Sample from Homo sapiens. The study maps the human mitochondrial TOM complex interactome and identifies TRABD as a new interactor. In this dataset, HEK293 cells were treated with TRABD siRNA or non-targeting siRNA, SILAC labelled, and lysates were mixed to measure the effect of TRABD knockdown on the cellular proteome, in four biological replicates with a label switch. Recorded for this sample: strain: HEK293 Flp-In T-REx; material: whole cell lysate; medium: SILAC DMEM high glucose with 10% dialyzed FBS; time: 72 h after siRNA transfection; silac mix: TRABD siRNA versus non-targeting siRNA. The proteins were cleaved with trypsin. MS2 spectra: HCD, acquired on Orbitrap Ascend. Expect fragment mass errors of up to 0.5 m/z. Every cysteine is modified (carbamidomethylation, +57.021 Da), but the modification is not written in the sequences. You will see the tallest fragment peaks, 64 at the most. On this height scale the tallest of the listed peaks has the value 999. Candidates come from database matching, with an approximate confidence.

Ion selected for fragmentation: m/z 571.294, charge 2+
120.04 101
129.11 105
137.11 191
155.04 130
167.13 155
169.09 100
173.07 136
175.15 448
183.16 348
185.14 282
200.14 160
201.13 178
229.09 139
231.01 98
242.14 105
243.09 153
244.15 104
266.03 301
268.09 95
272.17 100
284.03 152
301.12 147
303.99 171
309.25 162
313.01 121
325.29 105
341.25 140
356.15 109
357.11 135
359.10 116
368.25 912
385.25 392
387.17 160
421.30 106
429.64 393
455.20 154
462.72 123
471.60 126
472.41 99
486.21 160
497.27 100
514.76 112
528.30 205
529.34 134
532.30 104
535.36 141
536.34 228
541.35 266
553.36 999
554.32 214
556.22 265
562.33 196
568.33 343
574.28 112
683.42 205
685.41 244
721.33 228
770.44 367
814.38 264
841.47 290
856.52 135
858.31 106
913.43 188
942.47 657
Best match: AQTASDAGVGVR(+10.01) (confidence 0.99)
Molecular formula: C39[13C]6H78N12[15N]4O18
Matched intensity: 29%
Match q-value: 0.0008
From protein: Endoribonuclease Dicer (DICER1, Q9UPY3)
Residues whose order the peaks leave open: A1-Q2, G8-V9
Marked peaks:
- 167.13: y1-H2O
- 183.16: b2-NH3
- 185.14: y1
- 200.14: b2
- 301.12: b3
- 341.25: y3
- 421.30: y9^2+
- 497.27: y5
- 556.22: b6-H2O
- 562.33: parent-H2O^2+
- 568.33: y6
- 574.28: b6
- 683.42: y7
- 770.44: y8
- 841.47: y9
- 858.31: b10
- 942.47: y10